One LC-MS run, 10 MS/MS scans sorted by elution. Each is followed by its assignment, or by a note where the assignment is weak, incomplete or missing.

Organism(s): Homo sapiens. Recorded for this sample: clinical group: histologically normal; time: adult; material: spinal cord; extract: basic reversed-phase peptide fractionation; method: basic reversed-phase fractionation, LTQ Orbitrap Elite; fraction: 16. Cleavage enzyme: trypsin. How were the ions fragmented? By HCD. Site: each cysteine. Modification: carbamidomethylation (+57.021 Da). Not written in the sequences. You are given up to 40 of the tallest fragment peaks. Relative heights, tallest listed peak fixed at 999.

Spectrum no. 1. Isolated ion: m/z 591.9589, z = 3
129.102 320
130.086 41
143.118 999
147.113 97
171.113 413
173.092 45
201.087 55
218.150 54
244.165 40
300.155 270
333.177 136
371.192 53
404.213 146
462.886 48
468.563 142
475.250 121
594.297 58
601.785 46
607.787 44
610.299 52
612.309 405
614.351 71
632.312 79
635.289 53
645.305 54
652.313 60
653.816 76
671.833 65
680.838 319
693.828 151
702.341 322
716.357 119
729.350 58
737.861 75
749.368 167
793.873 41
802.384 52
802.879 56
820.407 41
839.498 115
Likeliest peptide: GLEAPSGQ[Deamidated]QHRHAAGEK [0.60]; GLEAPSGQQ[Deamidated]HRHAAGEK [0.35]
The doubt is over which residue is modified.
Neutral mass: 1772.855 Da
Explained peaks for the leading candidate:
  147.113 y1
  333.177 y3
  404.213 y4
  475.250 y5
  610.299 y11(2+)
  653.816 y12(2+)
  702.341 y13(2+)
  737.861 y14(2+)
  802.384 y15(2+)
  171.113 b2
  300.155 b3
  371.192 b4
  129.102 y1-H2O
  130.086 y1-NH3
  601.785 y11-NH3(2+)
  645.305 y12-NH3(2+)
  693.828 y13-NH3(2+)
  729.350 y14-NH3(2+)
  793.873 y15-NH3(2+)
  143.118 a2
  173.092 internal EA-CO
  201.087 internal EA
  802.879 y15(2+) M+1

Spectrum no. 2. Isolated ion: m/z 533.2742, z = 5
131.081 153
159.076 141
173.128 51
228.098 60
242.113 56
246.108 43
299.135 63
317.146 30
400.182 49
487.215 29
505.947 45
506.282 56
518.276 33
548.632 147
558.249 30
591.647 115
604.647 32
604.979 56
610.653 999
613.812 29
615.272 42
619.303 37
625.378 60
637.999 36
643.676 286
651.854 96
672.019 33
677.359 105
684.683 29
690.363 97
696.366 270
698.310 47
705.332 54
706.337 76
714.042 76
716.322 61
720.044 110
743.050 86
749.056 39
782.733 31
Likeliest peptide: TGSATSAGTVGEQGRPGTHERPGAKPR [0.99]
Share of listed intensity explained: 79%; Neutral mass: 2661.335 Da; Order not shown by the fragments: T1-G2, G14-R15, P16-R21, P22-R27
Explained peaks:
  625.378 y6
  651.854 y12(2+)
  505.947 y14(3+)
  548.632 y15(3+)
  591.647 y16(3+)
  610.653 y17(3+)
  643.676 y18(3+)
  677.359 y19(3+)
  696.366 y20(3+)
  720.044 y21(3+)
  749.056 y22(3+)
  782.733 y23(3+)
  159.076 b2
  246.108 b3
  317.146 b4
  228.098 b3-H2O
  299.135 b4-H2O
  400.182 b5-H2O
  487.215 b6-H2O
  558.249 b7-H2O
  615.272 b8-H2O
  716.322 b9-H2O
  131.081 a2
  506.282 y14(3+) M+1

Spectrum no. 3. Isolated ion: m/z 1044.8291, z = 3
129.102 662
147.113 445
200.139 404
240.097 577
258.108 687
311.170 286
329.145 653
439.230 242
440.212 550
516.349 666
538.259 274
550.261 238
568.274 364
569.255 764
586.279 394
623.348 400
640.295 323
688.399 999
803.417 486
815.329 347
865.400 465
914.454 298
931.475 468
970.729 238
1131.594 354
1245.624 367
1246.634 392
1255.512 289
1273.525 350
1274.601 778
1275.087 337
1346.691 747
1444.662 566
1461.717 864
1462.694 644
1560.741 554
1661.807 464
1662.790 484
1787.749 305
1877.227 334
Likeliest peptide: QEAKEPAQCTEQATVDTNSLQN[Deamidated]GDKLQK [0.90]
Share of listed intensity explained: 66%; Neutral mass: 3131.465 Da; Order not shown by the fragments: Q1-E2, K4-E5, P6-A13, T14-V15, S19-L20, G23-D24, K25-Q27
Explained peaks:
  147.113 y1
  516.349 y4
  688.399 y6
  803.417 y7
  931.475 y8
  1131.594 y10
  1245.624 y11
  1346.691 y12
  1461.717 y13
  1661.807 y15
  258.108 b2
  329.145 b3
  586.279 b5
  129.102 y1-H2O
  914.454 y8-NH3
  240.097 b2-H2O
  439.230 b4-H2O
  440.212 b4-NH3
  568.274 b5-H2O
  569.255 b5-NH3
  865.400 b8-NH3
  1255.512 b11-NH3
  200.139 internal AK
  1246.634 y11 M+1

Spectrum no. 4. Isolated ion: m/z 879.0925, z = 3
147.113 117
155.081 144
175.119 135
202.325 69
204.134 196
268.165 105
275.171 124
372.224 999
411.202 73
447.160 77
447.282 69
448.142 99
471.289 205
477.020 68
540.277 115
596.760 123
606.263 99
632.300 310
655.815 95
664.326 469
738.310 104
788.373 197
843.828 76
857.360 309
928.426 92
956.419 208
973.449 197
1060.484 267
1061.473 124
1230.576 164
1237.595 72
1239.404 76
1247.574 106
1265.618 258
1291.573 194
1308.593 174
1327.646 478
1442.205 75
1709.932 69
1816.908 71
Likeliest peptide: RAEHQ[Deamidated]DKVDEVPGLSGQSDDVPAGK [0.85]; R[Deamidated]AEHQDKVDEVPGLSGQSDDVPAGK [0.05]
The doubt is over which residue is modified.
Share of listed intensity explained: 68%; Neutral mass: 2634.256 Da; Order not shown by the fragments: R1-D6, K7-V11, G13-L14, G16-Q17, S18-D20
Explained peaks for the leading candidate:
  147.113 y1
  204.134 y2
  275.171 y3
  372.224 y4
  471.289 y5
  788.373 y8
  973.449 y10
  1060.484 y11
  1230.576 y13
  1327.646 y14
  664.326 y14(2+)
  738.310 b6
  1308.593 b11
  956.419 y10-NH3
  655.815 y14-NH3(2+)
  606.263 b5-NH3
  596.760 b10-NH3(2+)
  1291.573 b11-NH3
  155.081 internal PG
  268.165 internal PGL
  540.277 internal PGLSGQ

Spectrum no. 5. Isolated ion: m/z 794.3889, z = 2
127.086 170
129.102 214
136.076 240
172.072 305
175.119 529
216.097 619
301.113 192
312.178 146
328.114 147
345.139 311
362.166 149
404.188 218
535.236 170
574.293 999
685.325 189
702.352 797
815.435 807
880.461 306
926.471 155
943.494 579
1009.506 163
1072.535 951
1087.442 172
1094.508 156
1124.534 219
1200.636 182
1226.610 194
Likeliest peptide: [Carbamyl]-TNEKEQLQGLNDR [0.70]; TNEK[Carbamyl]EQLQGLNDR [0.25]
The doubt is over which residue is modified.
Neutral mass: 1586.763 Da
Explained peaks for the leading candidate:
  175.119 y1
  404.188 y3
  574.293 y5
  702.352 y6
  815.435 y7
  943.494 y8
  1072.535 y9
  1200.636 y10
  685.325 y6-NH3
  926.471 y8-NH3

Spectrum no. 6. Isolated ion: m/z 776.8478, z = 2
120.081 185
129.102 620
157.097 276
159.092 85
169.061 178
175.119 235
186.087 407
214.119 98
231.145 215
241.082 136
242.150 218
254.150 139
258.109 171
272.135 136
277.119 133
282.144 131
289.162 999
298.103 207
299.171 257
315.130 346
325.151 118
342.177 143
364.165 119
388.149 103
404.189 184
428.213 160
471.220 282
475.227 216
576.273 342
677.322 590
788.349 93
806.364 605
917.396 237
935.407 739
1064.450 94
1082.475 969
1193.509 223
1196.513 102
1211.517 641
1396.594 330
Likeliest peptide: [Carbamyl]-LGQEFEETTADNR [0.99]
Share of listed intensity explained: 81%; Neutral mass: 1551.681 Da; Order not shown by the fragments: none
Explained peaks:
  175.119 y1
  289.162 y2
  404.189 y3
  475.227 y4
  576.273 y5
  677.322 y6
  806.364 y7
  935.407 y8
  1082.475 y9
  1211.517 y10
  1396.594 y12
  157.097 b1
  214.119 b2
  342.177 b3
  471.220 b4
  272.135 y2-NH3
  788.349 y7-H2O
  917.396 y8-H2O
  1193.509 y10-H2O
  325.151 b3-NH3
  129.102 a1
  186.087 internal GQ
  258.109 internal QE
  277.119 internal EF
  315.130 internal GQE
  120.081 Imm-F

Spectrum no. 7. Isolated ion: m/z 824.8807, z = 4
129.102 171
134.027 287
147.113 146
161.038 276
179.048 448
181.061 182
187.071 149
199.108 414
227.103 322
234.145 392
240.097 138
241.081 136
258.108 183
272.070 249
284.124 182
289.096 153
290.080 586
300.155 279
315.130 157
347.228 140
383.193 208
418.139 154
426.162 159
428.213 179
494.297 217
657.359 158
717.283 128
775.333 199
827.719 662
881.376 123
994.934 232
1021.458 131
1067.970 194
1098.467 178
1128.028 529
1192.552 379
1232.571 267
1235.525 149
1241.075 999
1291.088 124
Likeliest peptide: CQQ[Deamidated]EGLVPEGGVEEERDHWQQFYFLSK [0.50]; CQ[Deamidated]QEGLVPEGGVEEERDHWQQFYFLSK [0.40]
The doubt is over which residue is modified.
Neutral mass: 3295.494 Da
Explained peaks for the leading candidate:
  147.113 y1
  234.145 y2
  347.228 y3
  494.297 y4
  657.359 y5
  1128.028 y18(2+)
  1192.552 y19(2+)
  1241.075 y20(2+)
  827.719 y20(3+)
  289.096 b2
  418.139 b3
  717.283 b6
  129.102 y1-H2O
  1232.571 y20-NH3(2+)
  272.070 b2-NH3
  187.071 internal EG
  199.108 internal PE-CO
  227.103 internal PE
  258.108 internal QQ[Deamidated]
  284.124 internal PEG
  300.155 internal EGL
  383.193 internal VPEG

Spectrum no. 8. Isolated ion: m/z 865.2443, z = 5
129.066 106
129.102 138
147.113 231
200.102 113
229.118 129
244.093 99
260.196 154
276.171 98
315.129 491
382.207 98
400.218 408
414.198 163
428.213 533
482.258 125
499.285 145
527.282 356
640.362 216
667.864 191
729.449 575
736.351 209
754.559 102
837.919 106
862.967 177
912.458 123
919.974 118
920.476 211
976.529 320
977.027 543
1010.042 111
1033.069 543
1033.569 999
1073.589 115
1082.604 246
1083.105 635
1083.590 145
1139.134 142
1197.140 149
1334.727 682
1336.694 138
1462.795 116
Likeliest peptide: VEVECSSLQEAVQAAEAGADLVLLDNFKPEELHPTATVLK picked at isotope +1 [0.80]; VEVECSSLQEAVQAAEAGADLVLLDN[Deamidated]FKPEELHPTATVLK [0.05]
Neutral mass: 4321.185 Da (M+1 peak)
Explained peaks for the leading candidate:
  147.113 y1
  260.196 y2
  729.449 y7
  1334.727 y12
  667.864 y12(2+)
  919.974 y16(2+)
  976.529 y17(2+)
  1033.069 y18(2+)
  1082.604 y19(2+)
  1139.134 y20(2+)
  229.118 b2
  129.102 y1-H2O
  1073.589 y19-H2O(2+)
  200.102 internal AGA
  244.093 internal GAD
  315.129 internal AGAD
  428.213 internal QEAV
  920.476 y16(2+) M+1
  977.027 y17(2+) M+1
  1033.569 y18(2+) M+1
  1083.105 y19(2+) M+1

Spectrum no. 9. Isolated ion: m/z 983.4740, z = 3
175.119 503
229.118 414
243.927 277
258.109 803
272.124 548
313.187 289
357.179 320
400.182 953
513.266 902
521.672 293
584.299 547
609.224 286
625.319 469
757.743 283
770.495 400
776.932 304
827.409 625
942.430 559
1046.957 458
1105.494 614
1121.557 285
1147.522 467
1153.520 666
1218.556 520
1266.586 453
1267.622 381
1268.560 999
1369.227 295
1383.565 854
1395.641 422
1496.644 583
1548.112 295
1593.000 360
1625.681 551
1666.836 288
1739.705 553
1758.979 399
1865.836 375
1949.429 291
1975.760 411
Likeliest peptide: [Carbamyl]-VEQIAAIAQELNELDYYDSHNVNTR [0.90]
Share of listed intensity explained: 60%; Neutral mass: 2947.400 Da; Order not shown by the fragments: V1-E2, I7-N12, S19-T24
Explained peaks:
  175.119 y1
  827.409 y7
  942.430 y8
  1105.494 y9
  1268.560 y10
  1383.565 y11
  1496.644 y12
  1625.681 y13
  1147.522 y19(2+)
  1218.556 y21(2+)
  272.124 b2
  400.182 b3
  513.266 b4
  584.299 b5
  1046.957 y17-NH3(2+)
  1266.586 y22-NH3(2+)
  229.118 internal LD
  258.109 internal EQ
  313.187 internal QIA

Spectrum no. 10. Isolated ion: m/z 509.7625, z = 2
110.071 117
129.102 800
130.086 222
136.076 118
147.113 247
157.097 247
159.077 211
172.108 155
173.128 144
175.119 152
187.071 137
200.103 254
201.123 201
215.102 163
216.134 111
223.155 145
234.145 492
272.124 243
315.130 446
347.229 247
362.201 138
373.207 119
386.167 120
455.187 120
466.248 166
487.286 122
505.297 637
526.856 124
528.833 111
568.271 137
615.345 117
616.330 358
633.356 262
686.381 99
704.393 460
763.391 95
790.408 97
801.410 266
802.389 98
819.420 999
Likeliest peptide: [Carbamyl]-GVDAQGTLSK [0.99]
Share of listed intensity explained: 78%; Neutral mass: 1017.510 Da; Order not shown by the fragments: G1-V2, G6-T7
Explained peaks:
  147.113 y1
  234.145 y2
  347.229 y3
  505.297 y5
  633.356 y6
  704.393 y7
  819.420 y8
  200.103 b2
  315.130 b3
  386.167 b4
  129.102 y1-H2O
  130.086 y1-NH3
  216.134 y2-H2O
  487.286 y5-H2O
  615.345 y6-H2O
  616.330 y6-NH3
  686.381 y7-H2O
  801.410 y8-H2O
  802.389 y8-NH3
  172.108 a2
  159.077 internal GT
  173.128 internal LS-CO
  187.071 internal DA
  201.123 internal LS
  215.102 internal VD